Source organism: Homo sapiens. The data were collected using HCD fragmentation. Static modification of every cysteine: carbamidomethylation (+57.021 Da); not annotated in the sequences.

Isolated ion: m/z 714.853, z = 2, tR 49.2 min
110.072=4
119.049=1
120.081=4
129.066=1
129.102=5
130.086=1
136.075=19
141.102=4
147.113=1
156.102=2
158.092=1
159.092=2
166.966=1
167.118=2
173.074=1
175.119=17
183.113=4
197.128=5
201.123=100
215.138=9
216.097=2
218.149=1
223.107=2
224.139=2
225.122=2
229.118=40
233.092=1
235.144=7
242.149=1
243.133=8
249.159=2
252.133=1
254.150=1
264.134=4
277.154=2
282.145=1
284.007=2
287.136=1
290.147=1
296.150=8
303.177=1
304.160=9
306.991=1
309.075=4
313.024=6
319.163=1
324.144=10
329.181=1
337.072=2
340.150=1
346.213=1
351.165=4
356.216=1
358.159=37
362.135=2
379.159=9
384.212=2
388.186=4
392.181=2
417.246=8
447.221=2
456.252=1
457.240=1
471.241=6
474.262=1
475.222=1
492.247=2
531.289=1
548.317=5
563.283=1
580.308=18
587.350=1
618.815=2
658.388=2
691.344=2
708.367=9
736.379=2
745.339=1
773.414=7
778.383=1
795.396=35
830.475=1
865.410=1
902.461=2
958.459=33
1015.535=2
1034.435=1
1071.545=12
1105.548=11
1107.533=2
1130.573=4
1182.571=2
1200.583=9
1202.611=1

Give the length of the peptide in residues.
The peptide has 11 residues.

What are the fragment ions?
175.119 -> y1 | 304.160 -> y2 | 417.246 -> y3 | 580.308 -> y4 | 708.367 -> y5 | 795.396 -> y6 | 958.459 -> y7 | 1071.545 -> y8 | 1200.583 -> y9 | 229.118 -> b2 | 358.159 -> b3 | 471.241 -> b4 | 158.092 -> y1-NH3 | 287.136 -> y2-NH3 | 563.283 -> y4-NH3 | 691.344 -> y5-NH3 | 1182.571 -> y9-H2O | 340.150 -> b3-H2O | 1107.533 -> b9-H2O | 201.123 -> a2 | 215.138 -> IE-CO internal | 216.097 -> SQ internal | 225.122 -> IE-H2O internal | 243.133 -> IE internal | 249.159 -> LY-CO internal | 277.154 -> LY internal | 356.216 -> IEL internal | 379.159 -> YSQ internal | 492.247 -> LYSQ internal | 136.075 -> imm Y

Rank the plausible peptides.
DIELYSQYLER
Probability: 99%